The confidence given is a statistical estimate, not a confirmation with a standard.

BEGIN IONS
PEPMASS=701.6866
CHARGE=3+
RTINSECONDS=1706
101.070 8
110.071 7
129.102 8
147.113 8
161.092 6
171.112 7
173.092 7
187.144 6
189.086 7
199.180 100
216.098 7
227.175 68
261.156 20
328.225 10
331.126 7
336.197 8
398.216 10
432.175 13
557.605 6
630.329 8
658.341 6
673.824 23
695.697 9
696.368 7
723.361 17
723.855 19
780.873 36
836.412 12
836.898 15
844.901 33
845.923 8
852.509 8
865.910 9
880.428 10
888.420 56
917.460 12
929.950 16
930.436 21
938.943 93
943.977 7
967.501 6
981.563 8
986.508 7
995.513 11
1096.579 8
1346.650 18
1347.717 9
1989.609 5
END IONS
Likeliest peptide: LLTSQDVSYDEARNLHNK (0.99)
Mods: none | Calculated mass: 2102.0392 Da | Intensity explained: 74% | Measured neutral mass: 2102.038 Da
Peak annotations:
| m/z | ion |
|---|---|
| 101.07 | imm Q |
| 110.07 | imm H |
| 129.10 | y1-H2O |
| 147.11 | y1 |
| 161.09 | internal TS-CO |
| 189.09 | internal TS |
| 199.18 | a2 |
| 216.10 | internal SQ |
| 227.18 | b2 |
| 261.16 | y2 |
| 328.23 | b3 |
| 331.13 | internal SQD |
| 398.22 | y3 |
| 432.18 | internal TSQD |
| 658.34 | b6 |
| 673.82 | y11++ |
| 723.36 | y12++ |
| 780.87 | y13++ |
| 844.90 | y14++ |
| 888.42 | y15++ |
| 929.95 | y16-H2O++ |
| 930.44 | y16-NH3++ |
| 938.94 | y16++ |
| 1346.65 | y11 |

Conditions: organism=Homo sapiens. Proteins were digested with trypsin. Which fragmentation method? HCD.